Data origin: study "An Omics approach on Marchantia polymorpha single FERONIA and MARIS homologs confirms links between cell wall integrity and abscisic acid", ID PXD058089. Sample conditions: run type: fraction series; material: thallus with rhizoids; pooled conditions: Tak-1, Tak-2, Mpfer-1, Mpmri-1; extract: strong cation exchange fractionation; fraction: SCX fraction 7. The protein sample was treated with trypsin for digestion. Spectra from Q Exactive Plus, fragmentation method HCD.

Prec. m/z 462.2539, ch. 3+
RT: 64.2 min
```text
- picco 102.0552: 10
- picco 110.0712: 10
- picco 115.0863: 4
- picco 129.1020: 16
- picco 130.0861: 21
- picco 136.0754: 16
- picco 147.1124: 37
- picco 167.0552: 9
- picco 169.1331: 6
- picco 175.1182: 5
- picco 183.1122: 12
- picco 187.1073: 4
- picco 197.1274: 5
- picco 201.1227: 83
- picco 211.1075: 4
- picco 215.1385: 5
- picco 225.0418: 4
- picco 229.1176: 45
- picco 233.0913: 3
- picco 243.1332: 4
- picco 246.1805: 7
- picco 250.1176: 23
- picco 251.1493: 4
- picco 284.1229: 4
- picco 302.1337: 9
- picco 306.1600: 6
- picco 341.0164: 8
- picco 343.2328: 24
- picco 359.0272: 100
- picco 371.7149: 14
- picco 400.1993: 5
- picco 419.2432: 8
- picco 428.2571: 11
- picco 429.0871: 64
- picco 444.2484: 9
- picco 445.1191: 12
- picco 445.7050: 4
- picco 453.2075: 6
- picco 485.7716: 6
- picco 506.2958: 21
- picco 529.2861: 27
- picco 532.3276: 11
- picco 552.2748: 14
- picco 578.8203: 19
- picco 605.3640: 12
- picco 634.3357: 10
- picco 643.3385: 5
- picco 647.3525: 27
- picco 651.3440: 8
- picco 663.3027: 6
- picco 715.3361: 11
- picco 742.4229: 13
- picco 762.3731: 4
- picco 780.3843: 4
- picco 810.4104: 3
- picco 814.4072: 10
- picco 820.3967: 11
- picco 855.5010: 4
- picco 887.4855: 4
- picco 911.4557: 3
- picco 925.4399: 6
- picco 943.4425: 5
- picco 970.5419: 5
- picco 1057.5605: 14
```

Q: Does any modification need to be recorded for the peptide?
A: No, there is none to report.

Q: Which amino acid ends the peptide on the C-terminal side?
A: Lysine [K].

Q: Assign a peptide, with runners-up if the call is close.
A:
1. VEVSDIHVYPVK, 99%

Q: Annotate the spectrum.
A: 102.0552 imm E, 110.0712 imm H, 129.1020 y1-H2O, 130.0861 y1-NH3, 136.0754 imm Y, 147.1124 y1, 169.1331 int. PV-CO, 187.1073 int. VS, 197.1274 int. PV, 201.1227 a2, 211.1075 b2-H2O, 229.1176 b2, 246.1805 y2, 251.1493 int. IH, 284.1229 int. VSD-H2O, 302.1337 int. VSD, 343.2328 y3, 371.7149 y6^2+, 400.1993 int. HVY, 428.2571 y7^2+, 453.2075 int. SDIH, 485.7716 y8^2+, 506.2958 y4, 529.2861 y9^2+, 578.8203 y10^2+, 605.3640 y5, 634.3357 y11-H2O^2+, 742.4229 y6, 762.3731 b7-H2O, 780.3843 b7, 855.5010 y7, 970.5419 y8, 1057.5605 y9

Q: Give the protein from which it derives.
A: MOSC domain-containing protein (AXG93_4666s1320, A0A176W3I8), residues 2 to 13.

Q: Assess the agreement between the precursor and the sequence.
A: A theoretical m/z of 462.2539 puts the error at 0.0 ppm.

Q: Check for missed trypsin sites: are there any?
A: Zero missed sites.

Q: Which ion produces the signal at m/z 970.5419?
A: For m/z 970.5419, the assignment is y8: the last 8 residues (DIHVYPVK), charge 1+.